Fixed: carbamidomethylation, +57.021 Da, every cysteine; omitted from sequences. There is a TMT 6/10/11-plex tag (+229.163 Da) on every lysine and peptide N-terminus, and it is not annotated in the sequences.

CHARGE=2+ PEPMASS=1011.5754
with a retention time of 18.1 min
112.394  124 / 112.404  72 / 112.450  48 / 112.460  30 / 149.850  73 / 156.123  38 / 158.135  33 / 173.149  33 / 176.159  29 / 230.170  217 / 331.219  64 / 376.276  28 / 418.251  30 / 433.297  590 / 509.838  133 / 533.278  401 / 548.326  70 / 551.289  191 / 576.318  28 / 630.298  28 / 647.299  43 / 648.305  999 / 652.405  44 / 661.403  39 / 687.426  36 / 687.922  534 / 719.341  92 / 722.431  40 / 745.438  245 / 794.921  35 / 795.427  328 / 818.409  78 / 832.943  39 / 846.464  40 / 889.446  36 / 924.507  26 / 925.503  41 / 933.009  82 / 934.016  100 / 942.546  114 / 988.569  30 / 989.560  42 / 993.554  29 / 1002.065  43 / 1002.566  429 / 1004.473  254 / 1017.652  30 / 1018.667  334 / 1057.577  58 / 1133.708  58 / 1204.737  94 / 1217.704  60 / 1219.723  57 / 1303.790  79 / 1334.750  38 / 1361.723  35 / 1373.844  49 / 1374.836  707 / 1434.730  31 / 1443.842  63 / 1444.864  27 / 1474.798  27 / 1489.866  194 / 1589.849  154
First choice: TSDN[+0.9840]AVADKIDGK
Certainty: confident, 99%
Not ruled out: none found
Modifications: deamidation on N4
Molecular formula: C78[13C]12H151N18[15N]3O30
Calculated mass: 2021.1249 Da
Error: +5.6 ppm
Protein: Flagellar associated protein (CHLRE_02g081050v5, A0A2K3E0J7)
Protein positions: 165-177
Peak annotations:
* 230.170 = intact tag
* 331.219 = b1
* 376.276 = y1
* 418.251 = b2
* 433.297 = y2
* 533.278 = b3
* 548.326 = y3
* 630.298 = b4-H2O
* 648.305 = b4
* 652.405 = y8^2
* 661.403 = y4
* 687.922 = y9^2
* 719.341 = b5
* 745.438 = y10^2
* 795.427 = b11^2
* 818.409 = b6
* 846.464 = y12^2
* 889.446 = b7
* 1002.566 = p-H2O^2
* 1004.473 = b8
* 1018.667 = y5
* 1204.737 = y7
* 1303.790 = y8
* 1361.723 = b9
* 1374.836 = y9
* 1489.866 = y10
* 1589.849 = b11

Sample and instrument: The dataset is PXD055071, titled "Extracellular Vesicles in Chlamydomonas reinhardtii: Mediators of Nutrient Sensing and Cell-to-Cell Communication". The specimen is from Chlamydomonas reinhardtii. The sample: material: extracellular vesicles from culture medium. Digestion of the proteins employed trypsin. Spectra were recorded on Orbitrap Fusion using HCD fragmentation.